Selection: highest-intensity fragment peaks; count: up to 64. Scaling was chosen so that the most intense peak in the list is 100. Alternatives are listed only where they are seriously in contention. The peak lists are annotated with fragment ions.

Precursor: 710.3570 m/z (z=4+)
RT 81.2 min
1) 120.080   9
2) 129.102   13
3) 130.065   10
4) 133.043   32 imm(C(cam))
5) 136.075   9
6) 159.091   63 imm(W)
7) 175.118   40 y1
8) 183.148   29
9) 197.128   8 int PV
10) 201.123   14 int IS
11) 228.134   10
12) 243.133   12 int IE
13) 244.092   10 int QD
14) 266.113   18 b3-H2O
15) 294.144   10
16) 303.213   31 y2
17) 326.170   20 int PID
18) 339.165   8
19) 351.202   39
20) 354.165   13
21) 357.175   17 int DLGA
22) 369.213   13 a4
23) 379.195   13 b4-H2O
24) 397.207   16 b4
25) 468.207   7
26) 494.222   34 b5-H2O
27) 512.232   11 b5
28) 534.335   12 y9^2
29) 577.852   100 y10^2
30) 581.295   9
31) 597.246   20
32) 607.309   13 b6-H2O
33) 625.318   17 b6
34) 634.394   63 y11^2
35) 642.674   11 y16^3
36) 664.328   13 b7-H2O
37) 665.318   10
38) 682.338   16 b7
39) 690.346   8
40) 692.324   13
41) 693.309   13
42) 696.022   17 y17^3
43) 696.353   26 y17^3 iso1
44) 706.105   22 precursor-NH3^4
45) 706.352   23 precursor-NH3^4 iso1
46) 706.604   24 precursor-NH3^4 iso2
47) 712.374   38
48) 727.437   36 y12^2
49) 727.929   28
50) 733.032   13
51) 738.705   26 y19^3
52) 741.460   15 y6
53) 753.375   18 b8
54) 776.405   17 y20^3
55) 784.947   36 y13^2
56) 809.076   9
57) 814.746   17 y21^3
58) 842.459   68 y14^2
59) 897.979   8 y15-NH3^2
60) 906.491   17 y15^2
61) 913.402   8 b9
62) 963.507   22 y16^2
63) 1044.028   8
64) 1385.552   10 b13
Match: EGPIDLGAC[+57.0215]NQDDWISAVRPVIEKR (prob. 99%)
Molecular formula: C122H196N36O40S
Theoretical neutral mass: 2837.4130 Da
Matched intensity: 76%
From protein: Ubiquitin carboxyl-terminal hydrolase isozyme L5 (UCHL5, Q9Y5K5)
Protein positions: 183-207
Protein's organism: Homo sapiens

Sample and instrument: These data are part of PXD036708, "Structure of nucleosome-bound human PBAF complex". The sample was sourced from Homo sapiens. Recorded for this sample: strain: Expi293F; material: purified recombinant PBAF complex bound to acetylated nucleosome; treatment: DSS cross-linking with ADP-BeF3. The digestion used trypsin. Peptides were fragmented with HCD and the spectra were recorded on Q Exactive.